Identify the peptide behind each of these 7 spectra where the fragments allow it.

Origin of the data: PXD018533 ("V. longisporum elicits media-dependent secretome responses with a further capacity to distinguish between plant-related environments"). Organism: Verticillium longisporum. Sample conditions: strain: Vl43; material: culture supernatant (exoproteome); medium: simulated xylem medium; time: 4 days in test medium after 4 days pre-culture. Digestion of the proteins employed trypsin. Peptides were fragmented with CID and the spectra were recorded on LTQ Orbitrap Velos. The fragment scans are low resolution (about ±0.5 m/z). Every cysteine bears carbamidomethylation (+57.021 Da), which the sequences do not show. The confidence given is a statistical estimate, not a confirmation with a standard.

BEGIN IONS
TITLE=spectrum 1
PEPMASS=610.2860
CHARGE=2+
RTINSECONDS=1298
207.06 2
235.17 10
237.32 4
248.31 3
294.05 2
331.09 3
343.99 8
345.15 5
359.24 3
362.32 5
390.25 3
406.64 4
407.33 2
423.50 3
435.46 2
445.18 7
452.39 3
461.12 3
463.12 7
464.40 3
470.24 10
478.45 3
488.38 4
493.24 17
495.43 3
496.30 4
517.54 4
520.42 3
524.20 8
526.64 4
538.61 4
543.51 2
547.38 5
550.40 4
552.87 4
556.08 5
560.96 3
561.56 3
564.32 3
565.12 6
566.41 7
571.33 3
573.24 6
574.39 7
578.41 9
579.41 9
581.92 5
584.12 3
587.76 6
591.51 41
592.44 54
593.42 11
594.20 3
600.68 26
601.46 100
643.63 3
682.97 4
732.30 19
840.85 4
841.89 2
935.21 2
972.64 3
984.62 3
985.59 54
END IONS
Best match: unknown

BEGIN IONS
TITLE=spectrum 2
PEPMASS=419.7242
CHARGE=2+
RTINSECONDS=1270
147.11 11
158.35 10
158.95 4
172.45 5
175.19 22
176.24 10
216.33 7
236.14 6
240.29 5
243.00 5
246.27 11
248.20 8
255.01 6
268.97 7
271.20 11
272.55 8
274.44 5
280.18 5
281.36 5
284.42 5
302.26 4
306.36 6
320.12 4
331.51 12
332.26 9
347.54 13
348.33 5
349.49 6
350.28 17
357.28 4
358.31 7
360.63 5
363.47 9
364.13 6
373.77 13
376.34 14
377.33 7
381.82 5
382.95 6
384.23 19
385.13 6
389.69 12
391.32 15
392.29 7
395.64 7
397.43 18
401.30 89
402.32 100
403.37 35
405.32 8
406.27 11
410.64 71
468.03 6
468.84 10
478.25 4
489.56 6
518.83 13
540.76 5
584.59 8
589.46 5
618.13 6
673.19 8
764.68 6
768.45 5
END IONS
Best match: unassigned

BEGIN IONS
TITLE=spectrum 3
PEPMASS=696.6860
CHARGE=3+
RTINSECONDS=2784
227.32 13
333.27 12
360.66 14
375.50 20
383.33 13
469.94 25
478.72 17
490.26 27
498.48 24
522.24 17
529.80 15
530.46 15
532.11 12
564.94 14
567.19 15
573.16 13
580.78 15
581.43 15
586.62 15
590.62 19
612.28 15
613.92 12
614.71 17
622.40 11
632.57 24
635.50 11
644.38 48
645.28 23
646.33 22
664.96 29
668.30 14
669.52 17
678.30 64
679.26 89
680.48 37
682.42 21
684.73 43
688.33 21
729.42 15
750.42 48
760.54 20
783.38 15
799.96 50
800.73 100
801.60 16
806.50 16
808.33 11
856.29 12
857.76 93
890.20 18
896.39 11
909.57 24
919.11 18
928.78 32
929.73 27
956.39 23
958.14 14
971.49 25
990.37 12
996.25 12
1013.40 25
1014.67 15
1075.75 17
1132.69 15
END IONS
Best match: QSMGGEPIGVGFQPTNIDIK
Certainty: fairly high, 90%
Not ruled out: n/a
Chemical formula: C91H146N24O30S
Annotation: 375.50 y3 | 567.19 y10++ | 590.62 b6 | 669.52 b7-H2O | 684.73 b14-H2O++ | 800.73 y7 | 801.60 y7 iso1 | 857.76 b17++ or b9 | 928.78 y8 | 1075.75 y9

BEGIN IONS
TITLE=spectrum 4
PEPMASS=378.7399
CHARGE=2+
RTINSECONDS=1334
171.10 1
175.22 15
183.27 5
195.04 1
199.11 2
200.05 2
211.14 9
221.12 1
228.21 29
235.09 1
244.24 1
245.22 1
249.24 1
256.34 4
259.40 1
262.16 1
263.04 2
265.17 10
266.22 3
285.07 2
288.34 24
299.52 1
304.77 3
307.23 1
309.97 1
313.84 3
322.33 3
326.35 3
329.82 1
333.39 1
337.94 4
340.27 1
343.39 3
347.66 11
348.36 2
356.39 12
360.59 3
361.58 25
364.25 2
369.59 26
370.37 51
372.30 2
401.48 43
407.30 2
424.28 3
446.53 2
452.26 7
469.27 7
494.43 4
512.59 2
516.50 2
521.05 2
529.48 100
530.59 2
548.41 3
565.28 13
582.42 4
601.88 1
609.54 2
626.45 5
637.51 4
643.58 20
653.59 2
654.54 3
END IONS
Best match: LNAAVLR
Certainty: medium, 70%
Not ruled out: none of these (very low, 30%)
Annotation: 175.22 y1 | 211.14 b2-NH3 | 228.21 b2 | 265.17 y5++ | 288.34 y2 | 322.33 y6++ | 452.26 b5-NH3 | 529.48 y5 | 530.59 y5 iso1 | 582.42 b6 | 626.45 y6-NH3 | 643.58 y6

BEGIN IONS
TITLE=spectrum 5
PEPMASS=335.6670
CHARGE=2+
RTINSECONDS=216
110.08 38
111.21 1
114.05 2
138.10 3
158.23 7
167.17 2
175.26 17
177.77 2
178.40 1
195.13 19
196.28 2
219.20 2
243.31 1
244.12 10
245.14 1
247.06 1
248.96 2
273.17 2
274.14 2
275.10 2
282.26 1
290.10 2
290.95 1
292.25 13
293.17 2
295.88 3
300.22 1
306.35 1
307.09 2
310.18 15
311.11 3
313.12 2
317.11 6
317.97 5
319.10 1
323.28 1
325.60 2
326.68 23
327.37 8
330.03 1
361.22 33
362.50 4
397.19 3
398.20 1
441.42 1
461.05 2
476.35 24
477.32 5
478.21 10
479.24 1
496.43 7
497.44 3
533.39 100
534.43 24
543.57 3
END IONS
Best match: no peptide assigned

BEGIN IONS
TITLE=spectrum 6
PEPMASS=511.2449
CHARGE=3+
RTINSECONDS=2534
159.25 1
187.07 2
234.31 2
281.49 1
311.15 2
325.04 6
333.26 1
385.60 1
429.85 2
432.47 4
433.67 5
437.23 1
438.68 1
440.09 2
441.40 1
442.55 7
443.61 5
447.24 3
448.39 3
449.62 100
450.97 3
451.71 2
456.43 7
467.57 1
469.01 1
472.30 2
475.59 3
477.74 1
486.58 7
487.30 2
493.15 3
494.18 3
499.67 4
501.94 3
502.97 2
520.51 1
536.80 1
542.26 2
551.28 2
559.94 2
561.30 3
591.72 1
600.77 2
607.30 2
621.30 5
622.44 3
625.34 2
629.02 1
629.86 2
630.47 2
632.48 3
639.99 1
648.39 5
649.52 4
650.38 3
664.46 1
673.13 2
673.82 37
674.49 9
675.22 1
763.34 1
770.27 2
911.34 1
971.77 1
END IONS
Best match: unidentified

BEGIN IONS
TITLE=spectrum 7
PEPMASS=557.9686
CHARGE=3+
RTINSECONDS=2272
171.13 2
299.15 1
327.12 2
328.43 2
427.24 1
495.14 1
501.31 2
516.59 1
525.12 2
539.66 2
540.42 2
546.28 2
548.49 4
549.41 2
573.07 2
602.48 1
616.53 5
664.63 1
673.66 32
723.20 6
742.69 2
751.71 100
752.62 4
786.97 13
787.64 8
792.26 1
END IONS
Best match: VAGVNSLNFDNPIRR
Certainty: high, 99%
Not ruled out: n/a
Chemical formula: C72H118N24O22
Annotation: 328.43 y5++ | 525.12 y14+++ | 616.53 y10++ | 673.66 y11++ | 723.20 y12++ | 751.71 y13++ | 786.97 y14++